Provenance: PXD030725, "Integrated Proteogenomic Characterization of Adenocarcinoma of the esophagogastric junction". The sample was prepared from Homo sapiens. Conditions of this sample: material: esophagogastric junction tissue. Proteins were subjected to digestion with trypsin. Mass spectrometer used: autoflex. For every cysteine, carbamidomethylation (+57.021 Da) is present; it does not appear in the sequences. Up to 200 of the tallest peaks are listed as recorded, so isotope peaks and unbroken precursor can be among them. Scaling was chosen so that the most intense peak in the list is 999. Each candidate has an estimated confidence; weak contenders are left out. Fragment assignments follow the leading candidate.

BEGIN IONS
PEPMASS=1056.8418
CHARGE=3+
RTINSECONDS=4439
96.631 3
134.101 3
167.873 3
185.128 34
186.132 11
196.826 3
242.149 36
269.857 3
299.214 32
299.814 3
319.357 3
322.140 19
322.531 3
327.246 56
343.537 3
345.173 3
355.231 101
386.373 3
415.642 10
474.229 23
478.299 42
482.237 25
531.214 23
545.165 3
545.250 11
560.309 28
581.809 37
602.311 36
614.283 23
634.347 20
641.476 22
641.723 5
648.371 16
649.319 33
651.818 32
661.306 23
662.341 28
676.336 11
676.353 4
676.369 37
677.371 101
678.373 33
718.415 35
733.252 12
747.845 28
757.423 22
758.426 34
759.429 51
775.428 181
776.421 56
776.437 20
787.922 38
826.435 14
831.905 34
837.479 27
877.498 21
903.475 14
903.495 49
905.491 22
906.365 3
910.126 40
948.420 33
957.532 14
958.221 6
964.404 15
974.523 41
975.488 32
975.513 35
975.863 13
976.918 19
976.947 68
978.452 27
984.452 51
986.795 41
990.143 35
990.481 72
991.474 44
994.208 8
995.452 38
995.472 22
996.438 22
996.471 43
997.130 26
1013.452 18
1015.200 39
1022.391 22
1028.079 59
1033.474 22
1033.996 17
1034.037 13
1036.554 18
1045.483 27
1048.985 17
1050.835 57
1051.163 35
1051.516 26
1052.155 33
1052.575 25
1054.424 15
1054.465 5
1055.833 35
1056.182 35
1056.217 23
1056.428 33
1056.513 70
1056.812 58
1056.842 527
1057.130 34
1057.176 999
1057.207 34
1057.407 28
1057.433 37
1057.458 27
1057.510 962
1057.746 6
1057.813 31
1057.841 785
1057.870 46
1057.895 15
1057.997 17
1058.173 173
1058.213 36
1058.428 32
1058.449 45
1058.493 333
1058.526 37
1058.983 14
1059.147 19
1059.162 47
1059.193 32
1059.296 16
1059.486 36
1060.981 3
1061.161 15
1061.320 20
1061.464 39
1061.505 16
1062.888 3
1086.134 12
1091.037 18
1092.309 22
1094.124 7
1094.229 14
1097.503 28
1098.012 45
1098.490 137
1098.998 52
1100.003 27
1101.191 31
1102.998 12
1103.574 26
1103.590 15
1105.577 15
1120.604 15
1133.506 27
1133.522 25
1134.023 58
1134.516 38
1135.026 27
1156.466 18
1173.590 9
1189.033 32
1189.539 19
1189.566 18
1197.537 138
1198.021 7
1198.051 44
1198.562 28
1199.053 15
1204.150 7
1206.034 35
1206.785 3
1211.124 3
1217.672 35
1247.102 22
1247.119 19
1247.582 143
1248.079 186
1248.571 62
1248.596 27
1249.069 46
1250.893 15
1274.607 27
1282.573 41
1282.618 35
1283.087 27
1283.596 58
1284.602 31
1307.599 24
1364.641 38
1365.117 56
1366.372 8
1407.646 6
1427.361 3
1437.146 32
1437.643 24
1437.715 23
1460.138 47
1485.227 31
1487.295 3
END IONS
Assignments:
| m/z | ion |
|---|---|
| 1036.554 | y9 |
| 1173.590 | y10 |
| 651.818 | y11++ |
| 948.420 | y16++ |
| 976.947 | y17++ |
| 1033.474 | y18++ |
| 1098.012 | y19++ |
| 1133.522 | y20++ |
| 1197.537 | y21++ |
| 1247.102 | y22++ |
| 1282.618 | y23++ |
| 1407.646 | y25++ |
| 995.472 | y27+++ |
| 185.128 | b2 |
| 355.231 | b4 |
| 676.369 | b7 |
| 775.428 | b8 |
| 903.495 | b9 |
| 974.523 | b10 |
| 1103.574 | b11 |
| 1283.596 | b24++ |
| 1189.033 | y21-NH3++ |
| 757.423 | b8-H2O |
| 1058.493 | b20-NH3++ |
| 1274.607 | b24-H2O++ |
| 648.371 | a7 |
| 1050.835 | precursor-H2O+++ |
| 1056.842 | precursor+++ |
| 322.140 | internal SYA |
| 186.132 | b2 M+1 |
| 776.437 | b8 M+1 |
| 1051.163 | precursor-H2O+++ M+1 |
| 1057.176 | precursor+++ M+1 |
| 1134.023 | y20++ M+1 |
| 1134.516 | y20++ M+2 |
| 1135.026 | y20++ M+3 |
| 1189.539 | y21-NH3++ M+1 |
Putative IDs:
1. ALLGSYAVQAELGDYDAEEHVGNYVSELR: probable
Formula: C139H210N36O49; Monoisotopic mass: 3167.5047 Da; Precursor mass error: -0.4 ppm; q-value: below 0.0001; Peptide ends: one end was not made by the enzyme; Residues whose order the peaks leave open: A1-L2, L3-G4, S5-Y6, D14-E18, V21-Y24, V25-R29